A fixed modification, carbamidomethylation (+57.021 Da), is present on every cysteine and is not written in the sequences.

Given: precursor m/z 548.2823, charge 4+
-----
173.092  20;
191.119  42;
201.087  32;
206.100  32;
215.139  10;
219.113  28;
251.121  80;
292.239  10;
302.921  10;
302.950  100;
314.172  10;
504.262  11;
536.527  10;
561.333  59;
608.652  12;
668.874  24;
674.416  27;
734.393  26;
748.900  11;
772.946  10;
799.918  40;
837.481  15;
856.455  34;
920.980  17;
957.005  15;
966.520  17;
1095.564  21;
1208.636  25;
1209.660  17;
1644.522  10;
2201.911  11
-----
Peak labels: 561.333 [y5] | 674.416 [y6] | 837.481 [y7] | 966.520 [y8] | 1095.564 [y9] | 1208.636 [y10] | 668.874 [y11^2] | 734.393 [y12^2] | 799.918 [y13^2] | 856.455 [y14^2] | 920.980 [y15^2] | 251.121 [a2] | 173.092 [int(AE-CO)] | 191.119 [int(FA-CO)] | 201.087 [int(AE)] | 219.113 [int(FA)] | 314.172 [int(AEI)] | 504.262 [int(IMMK)]
ID: MFAEIMMKIEEYISKQAK - almost certain
Modified residues: none | Formula: C98H160N22O28S3 | Error: +3.0 ppm | Bond coverage: 11 of 17 | Taxon: Homo sapiens | Precursor neutral mass: 2189.100 Da | Order not shown by the fragments: M1-A3, S14-K18

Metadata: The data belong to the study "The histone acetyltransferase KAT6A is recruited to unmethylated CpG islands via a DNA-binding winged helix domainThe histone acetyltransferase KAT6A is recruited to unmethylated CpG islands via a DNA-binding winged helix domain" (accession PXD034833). Material from Homo sapiens was analysed. Sample conditions: strain: HEK293; material: cells; extract: FLAG immunoprecipitation. For digestion, trypsin was used. The fragmentation method was HCD, and the measurements were made on Q Exactive HF.